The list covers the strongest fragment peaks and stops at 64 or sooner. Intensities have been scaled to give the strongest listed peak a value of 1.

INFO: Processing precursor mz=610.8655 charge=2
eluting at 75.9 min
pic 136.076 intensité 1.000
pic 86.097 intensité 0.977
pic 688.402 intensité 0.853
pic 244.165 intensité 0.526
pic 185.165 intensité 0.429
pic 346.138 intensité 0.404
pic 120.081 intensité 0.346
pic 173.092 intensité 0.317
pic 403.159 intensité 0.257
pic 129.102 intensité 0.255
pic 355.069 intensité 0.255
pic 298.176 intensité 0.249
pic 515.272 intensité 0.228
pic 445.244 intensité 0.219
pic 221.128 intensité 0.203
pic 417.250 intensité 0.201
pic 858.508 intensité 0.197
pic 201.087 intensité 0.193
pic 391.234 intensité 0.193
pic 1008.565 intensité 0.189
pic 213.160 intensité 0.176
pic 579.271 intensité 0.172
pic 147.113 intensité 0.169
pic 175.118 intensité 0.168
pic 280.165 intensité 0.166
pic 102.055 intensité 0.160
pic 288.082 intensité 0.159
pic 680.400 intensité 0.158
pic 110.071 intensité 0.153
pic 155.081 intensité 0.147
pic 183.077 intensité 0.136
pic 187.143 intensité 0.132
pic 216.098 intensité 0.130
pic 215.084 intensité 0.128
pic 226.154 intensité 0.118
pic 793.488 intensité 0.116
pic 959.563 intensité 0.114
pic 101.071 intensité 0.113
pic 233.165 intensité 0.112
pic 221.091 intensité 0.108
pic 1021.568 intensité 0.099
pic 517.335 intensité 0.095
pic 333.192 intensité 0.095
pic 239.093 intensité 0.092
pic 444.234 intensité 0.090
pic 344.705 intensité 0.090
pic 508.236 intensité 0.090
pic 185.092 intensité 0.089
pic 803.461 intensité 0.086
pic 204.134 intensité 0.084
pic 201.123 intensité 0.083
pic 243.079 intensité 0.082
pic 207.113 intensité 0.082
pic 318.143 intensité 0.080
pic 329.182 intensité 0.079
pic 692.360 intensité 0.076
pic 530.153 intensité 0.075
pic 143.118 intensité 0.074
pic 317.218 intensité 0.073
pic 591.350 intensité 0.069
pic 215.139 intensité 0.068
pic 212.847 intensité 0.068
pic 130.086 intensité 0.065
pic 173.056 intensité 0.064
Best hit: VLSQIYSLLGK
Reliability: very high, 99%
Close rivals: none
Mass error: -1.0 ppm
Cleavages seen: 7 of 10
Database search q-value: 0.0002
Observed mass: 1219.716 Da
Order not shown by the fragments: V1-L2, S3-Q4, S7-L8
Interpreted peaks:
- y1, 147.113
- y2, 204.134
- y3, 317.218
- y5, 517.335
- y6, 680.400
- y7, 793.488
- y9, 1008.565
- b2, 213.160
- y1-18, 129.102
- y1-17, 130.086
- a2, 185.165
- int. LSQ, 329.182
- immonium L/I, 86.097
- immonium Q, 101.071
- immonium Y, 136.076

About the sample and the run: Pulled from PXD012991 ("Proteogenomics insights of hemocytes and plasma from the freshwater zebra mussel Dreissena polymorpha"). Organism(s): Dreissena polymorpha. The protease used was trypsin. Instrument = Q Exactive.